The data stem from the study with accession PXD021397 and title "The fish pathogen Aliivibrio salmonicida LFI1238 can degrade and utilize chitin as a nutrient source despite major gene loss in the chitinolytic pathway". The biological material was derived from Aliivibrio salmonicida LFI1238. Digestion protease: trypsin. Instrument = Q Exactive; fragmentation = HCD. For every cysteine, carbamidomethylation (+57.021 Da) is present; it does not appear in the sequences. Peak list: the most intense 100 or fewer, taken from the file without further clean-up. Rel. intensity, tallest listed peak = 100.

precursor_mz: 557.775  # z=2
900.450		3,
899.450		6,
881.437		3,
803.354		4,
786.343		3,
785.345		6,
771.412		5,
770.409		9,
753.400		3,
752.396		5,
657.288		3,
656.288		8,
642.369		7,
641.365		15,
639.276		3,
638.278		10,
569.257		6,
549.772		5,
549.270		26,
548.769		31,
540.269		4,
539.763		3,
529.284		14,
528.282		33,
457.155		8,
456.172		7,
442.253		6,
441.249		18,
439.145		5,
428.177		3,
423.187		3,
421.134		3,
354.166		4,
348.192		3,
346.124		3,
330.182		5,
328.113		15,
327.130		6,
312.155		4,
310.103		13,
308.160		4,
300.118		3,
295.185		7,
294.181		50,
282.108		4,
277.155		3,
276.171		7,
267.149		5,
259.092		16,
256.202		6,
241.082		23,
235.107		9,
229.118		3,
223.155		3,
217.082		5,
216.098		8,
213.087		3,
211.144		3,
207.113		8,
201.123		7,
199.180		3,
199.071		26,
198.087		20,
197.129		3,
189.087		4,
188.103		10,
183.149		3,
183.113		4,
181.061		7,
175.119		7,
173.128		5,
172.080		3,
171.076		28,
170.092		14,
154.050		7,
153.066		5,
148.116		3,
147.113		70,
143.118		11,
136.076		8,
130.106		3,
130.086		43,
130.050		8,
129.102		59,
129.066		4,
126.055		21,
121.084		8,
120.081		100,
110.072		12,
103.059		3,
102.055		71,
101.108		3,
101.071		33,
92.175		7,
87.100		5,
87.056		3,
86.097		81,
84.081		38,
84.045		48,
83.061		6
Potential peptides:
* QSEELSFFK - 99%
Bonds covered: 7 of 8 | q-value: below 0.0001 | Protein: Methyl-accepting chemotaxis protein (VSAL_II0170, B6EQF2) | Location: 533-541 | Measured neutral mass: 1113.535 Da
Marked peaks:
147.11	y1 +K
294.18	y2 +F
441.25	y3 +F
528.28	y4 +S
641.37	y5 +L
770.41	y6 +E
899.45	y7 +E
216.10	b2 +QS
129.10	y1-H2O
130.09	y1-NH3
276.17	y2-H2O
277.16	y2-NH3
752.40	y6-H2O
881.44	y7-H2O
198.09	b2-H2O
199.07	b2-NH3
327.13	b3-H2O
328.11	b3-NH3
456.17	b4-H2O
457.16	b4-NH3
569.26	b5-H2O
656.29	b6-H2O
803.35	b7-H2O
101.07	a1
188.10	a2
548.77	prec-H2O^2
173.13	internal LS-CO
183.11	internal LS-H2O
189.09	internal SE-CO
201.12	internal LS
207.11	internal SF-CO
217.08	internal SE
235.11	internal SF
241.08	internal EE-H2O
259.09	internal EE
330.18	internal LSF-H2O
346.12	internal SEE
348.19	internal LSF
84.05	imm(E-H2O)
84.08	imm(K-NH3)
86.10	imm(L/I)
101.11	imm(K)
102.06	imm(E)
120.08	imm(F)
87.10	imm(L/I) isotope
103.06	imm(E) isotope
121.08	imm(F) isotope
130.11	y1-H2O isotope
148.12	y1 isotope
295.19	y2 isotope
442.25	y3 isotope
529.28	y4 isotope
549.27	prec-H2O^2 isotope
549.77	prec-H2O^2 2nd isotope
642.37	y5 isotope
657.29	b6-H2O isotope
753.40	y6-H2O isotope
771.41	y6 isotope
900.45	y7 isotope